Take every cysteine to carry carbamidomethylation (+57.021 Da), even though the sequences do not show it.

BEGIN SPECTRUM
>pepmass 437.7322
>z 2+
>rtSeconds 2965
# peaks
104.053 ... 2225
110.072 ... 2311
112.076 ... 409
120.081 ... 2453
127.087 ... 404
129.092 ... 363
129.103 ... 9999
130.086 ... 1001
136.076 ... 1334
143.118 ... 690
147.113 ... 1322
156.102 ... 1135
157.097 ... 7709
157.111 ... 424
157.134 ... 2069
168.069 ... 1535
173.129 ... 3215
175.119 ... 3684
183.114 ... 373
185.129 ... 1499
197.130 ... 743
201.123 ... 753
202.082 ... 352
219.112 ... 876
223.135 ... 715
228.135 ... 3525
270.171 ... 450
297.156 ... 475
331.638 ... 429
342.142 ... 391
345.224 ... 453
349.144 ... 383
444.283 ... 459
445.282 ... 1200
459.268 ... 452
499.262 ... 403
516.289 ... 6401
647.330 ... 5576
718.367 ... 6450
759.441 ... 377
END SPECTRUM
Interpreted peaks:
y1 175.119
y3 345.224
y4 459.268
y5 516.289
y6 647.330
y7 718.367
b1 157.097
b2 228.135
y5-17 499.262
a1 129.103
imm. M 104.053
Suggested sequence: (carb)-LAMGNGLR
Probability correct: 99%
Theoretical neutral mass: 873.4491 Da
Precursor mass error: +0.9 ppm
Share of listed intensity explained: 62%
Cleavages seen: 6 of 7
Source protein: Long-chain fatty acid transport protein 5 (SLC27A5, Q9Y2P5)
Observed mass: 873.450 Da

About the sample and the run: Taxon: Homo sapiens. Sample conditions: material: liver tissue; method: LC-MS/MS, Q Exactive HF. The digestion used trypsin. Fragmented using HCD.